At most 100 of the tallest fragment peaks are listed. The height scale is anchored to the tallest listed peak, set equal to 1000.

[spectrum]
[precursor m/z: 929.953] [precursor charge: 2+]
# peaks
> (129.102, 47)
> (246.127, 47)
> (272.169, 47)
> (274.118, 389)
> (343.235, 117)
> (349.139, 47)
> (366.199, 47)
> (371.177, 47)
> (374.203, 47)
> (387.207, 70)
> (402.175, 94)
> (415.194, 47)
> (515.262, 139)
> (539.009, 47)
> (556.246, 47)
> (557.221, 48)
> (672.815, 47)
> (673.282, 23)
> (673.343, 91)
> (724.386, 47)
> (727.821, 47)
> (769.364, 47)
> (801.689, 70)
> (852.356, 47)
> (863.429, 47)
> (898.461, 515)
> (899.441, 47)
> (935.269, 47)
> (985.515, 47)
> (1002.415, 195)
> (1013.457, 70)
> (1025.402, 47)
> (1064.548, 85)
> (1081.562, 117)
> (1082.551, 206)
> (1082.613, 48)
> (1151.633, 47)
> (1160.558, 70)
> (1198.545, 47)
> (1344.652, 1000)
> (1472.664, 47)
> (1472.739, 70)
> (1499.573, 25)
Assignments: {"343.235": "y3+", "673.343": "y7+", "898.461": "y9+", "1160.558": "y11+", "1344.652": "y13+", "672.815": "y13++", "274.118": "b2+", "387.207": "b3+", "515.262": "b4+", "129.102": "y1-H2O+", "246.127": "a2+"}
Peptide: IC[Carbamidomethyl]LQPSFDPQGGTDPVK
P(correct): 0.90
Modified residues: carbamidomethylation on C2; Elemental formula: C81H127N21O27S; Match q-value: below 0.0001; Protein match: Uncharacterized protein (A0A8D0IXJ1); Position in protein: 96-112; Measured neutral mass: 1857.891 Da; Residues the ladder does not order: I1-C2, P5-S6, F7-D8, P9-Q10, G11-D14, P15-K17

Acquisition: Species of origin: Sus scrofa domesticus. Experimental condition: material: spermatozoa. The sample was digested using trypsin. Instrument for these spectra: TripleTOF 5600.